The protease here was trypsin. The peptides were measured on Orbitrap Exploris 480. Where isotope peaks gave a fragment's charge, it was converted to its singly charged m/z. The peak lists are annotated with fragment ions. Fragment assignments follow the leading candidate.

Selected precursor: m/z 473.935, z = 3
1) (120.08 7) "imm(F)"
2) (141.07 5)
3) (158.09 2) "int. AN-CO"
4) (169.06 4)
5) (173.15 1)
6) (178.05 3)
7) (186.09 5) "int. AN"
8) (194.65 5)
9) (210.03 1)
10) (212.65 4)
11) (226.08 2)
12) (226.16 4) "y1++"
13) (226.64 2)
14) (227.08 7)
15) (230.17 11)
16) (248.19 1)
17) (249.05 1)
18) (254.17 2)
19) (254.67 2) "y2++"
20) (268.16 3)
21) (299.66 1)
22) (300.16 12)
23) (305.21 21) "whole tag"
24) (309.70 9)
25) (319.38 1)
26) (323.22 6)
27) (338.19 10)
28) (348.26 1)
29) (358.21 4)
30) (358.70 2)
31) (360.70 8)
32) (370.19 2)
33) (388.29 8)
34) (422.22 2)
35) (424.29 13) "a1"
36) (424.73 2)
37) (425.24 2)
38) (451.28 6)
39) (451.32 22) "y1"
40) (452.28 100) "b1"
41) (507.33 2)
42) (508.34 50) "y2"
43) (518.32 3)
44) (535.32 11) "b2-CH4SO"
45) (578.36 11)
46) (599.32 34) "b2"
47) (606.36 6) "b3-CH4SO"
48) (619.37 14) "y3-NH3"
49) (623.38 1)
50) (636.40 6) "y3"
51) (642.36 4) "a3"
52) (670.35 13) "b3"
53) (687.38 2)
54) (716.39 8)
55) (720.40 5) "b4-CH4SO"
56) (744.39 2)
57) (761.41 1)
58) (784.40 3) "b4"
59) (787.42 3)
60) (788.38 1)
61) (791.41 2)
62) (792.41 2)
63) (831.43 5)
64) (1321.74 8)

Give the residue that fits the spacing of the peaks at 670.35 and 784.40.
Delta = 114.05; match: asparagine (N) (residue mass 114.04).

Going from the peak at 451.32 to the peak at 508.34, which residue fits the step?
A gap of 57.02 fits glycine (G), residue mass 57.02.

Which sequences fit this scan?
{"[TMTpro]-FM[Oxidation]ANQGK[TMTpro]": 0.99}

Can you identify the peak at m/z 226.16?
m/z 226.16 is due to y1++, that is, the last residue (K), charge 2+.